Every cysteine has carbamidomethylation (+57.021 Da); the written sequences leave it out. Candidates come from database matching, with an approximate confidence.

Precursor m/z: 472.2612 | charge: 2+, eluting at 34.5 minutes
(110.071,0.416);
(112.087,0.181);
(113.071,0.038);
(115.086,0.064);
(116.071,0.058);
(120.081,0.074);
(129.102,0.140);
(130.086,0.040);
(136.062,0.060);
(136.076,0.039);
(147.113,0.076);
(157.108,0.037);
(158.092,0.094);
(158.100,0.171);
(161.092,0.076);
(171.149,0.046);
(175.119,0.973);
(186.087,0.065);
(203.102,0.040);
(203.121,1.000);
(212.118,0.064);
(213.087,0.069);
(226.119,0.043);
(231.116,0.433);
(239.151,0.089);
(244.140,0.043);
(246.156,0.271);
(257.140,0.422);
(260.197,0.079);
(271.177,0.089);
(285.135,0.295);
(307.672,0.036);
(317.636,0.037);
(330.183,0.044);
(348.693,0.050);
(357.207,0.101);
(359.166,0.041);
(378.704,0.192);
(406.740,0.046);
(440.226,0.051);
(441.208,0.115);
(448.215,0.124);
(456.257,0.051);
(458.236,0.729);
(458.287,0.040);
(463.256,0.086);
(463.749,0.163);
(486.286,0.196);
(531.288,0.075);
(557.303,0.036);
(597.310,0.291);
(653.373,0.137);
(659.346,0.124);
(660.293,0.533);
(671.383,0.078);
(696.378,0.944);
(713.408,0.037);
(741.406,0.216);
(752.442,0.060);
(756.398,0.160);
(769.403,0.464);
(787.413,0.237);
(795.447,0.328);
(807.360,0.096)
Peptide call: MVVRPGER (prob. 0.99)
Modified residues: none | Precursor error: +1.0 ppm | Share of listed intensity explained: 58% | Bond coverage: 5 of 7 | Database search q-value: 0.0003 | Protein: Deoxyuridine 5'-triphosphate nucleotidohydrolase (dut, A0A857DH53) | Protein's organism: Dehalobacter restrictus | Observed mass: 942.508 Da | Order taken from the database: P5-E7
Peak assignments: 175.119 [y1]; 458.236 [y4]; 307.672 [y5++]; 713.408 [y6]; 357.207 [y6++]; 406.740 [y7++]; 231.116 [b2]; 330.183 [b3]; 486.286 [b4]; 769.403 [b7]; 157.108 [y1-H2O]; 158.092 [y1-NH3]; 440.226 [y4-H2O]; 441.208 [y4-NH3]; 597.310 [y5-NH3]; 696.378 [y6-NH3]; 348.693 [y6-NH3++]; 795.447 [y7-NH3]; 203.121 [a2]; 458.287 [a4]; 741.406 [a7]; 463.256 [parent-H2O++]; 463.749 [parent-NH3++]; 112.087 [Imm-R-NH3]

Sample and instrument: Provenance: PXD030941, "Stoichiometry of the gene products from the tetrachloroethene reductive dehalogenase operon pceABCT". Sample organism: Dehalobacter restrictus. Protein cleavage by trypsin. The instrument was Orbitrap Exploris 480, and the fragmentation method was HCD.